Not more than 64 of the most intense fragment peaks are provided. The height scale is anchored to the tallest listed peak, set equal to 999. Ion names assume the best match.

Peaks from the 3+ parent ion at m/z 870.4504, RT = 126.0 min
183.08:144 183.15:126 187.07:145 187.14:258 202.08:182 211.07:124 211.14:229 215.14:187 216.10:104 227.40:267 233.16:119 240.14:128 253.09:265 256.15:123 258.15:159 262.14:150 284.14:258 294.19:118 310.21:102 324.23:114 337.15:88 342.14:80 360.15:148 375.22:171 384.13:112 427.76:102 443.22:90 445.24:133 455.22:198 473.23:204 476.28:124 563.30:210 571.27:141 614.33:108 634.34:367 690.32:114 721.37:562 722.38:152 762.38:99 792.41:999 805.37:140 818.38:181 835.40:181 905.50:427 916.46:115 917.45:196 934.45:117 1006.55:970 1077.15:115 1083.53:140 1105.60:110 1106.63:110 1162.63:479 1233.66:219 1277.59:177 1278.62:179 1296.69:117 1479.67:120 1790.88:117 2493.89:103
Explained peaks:
792.41  y8
1006.55  y10
721.37  y7
1162.63  y12
905.50  y9
634.34  y6
187.14  int TL-CO
1233.66  y13
563.30  y5
473.23  b5
455.22  b5-H2O
917.45  b9-NH3
215.14  int TL
202.08  b2
818.38  b8-NH3
835.40  b8
1277.59  b12
375.22  y3
258.15  int GVT
262.14  y2
360.15  b4
445.24  a5
240.14  int GVT-H2O
476.28  y4
934.45  b9
916.46  b9-H2O
690.32  b7-NH3
1105.60  y11
216.10  int NT
342.14  b4-H2O
First choice: SNTGIYAQVIDDVAGVTLASASTLDK (confidence 99%)
Modifications: none
Calculated monoisotopic mass: 2608.3232 Da
Mass error: +2.4 ppm
Share of listed intensity explained: 65%
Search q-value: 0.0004
Species: Streptococcus pneumoniae
Observed mass: 2608.329 Da

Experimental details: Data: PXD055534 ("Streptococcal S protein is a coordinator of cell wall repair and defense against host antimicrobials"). organism=Streptococcus pneumoniae D39. Sample details: strain: D39; material: cell lysate; medium: C+Y medium; time: exponential phase (OD600 0.2); extract: GFP-Trap pull-down. Protease: trypsin. Instrument of acquisition: Orbitrap Exploris 480.